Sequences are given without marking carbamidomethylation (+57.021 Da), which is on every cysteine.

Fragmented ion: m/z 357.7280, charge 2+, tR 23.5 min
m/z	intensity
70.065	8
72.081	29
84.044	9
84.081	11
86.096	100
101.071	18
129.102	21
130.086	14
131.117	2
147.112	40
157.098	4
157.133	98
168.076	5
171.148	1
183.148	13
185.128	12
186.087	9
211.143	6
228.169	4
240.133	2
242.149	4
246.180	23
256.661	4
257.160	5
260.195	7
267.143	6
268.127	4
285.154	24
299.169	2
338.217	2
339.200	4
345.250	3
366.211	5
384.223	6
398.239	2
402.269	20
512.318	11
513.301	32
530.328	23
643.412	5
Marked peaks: y1 +K (147.112), y2 +V (246.180), y3 +V (345.250), y4 +G (402.269), y5 +Q (530.328), y6 +L (643.412), b2 +AL (185.128), y1-H2O (129.102), y1-NH3 (130.086), y2-H2O (228.169), y5-NH3 (513.301), a2 (157.133), int. GV (157.098), int. QG (186.087), int. LQ (242.149), int. QGV (285.154), int. LQG (299.169), int. QGVV (384.223), int. LQGV (398.239), Imm-V (72.081), Imm-Q-NH3 (84.044), Imm-K-NH3 (84.081), Imm-L/I (86.096), Imm-Q (101.071)
Candidate peptides:
* ALQGVVK - 99%
Mods: none | Elemental formula: C32H59N9O9 | Share of listed intensity explained: 85% | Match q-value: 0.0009 | Taxon: Mytilus edulis | Precursor neutral mass: 713.441 Da | Stretches of unproven order: none

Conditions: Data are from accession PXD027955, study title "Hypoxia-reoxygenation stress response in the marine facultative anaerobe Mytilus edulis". Species sampled: Mytilus edulis. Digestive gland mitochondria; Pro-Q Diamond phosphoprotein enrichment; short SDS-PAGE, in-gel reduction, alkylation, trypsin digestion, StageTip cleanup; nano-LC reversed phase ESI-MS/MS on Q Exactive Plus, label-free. The sample: material: digestive gland mitochondria; extract: phosphoprotein enrichment; treatment: hypoxia-reoxygenation (10 min anoxia, 15 min reoxygenation). Proteolysis: trypsin.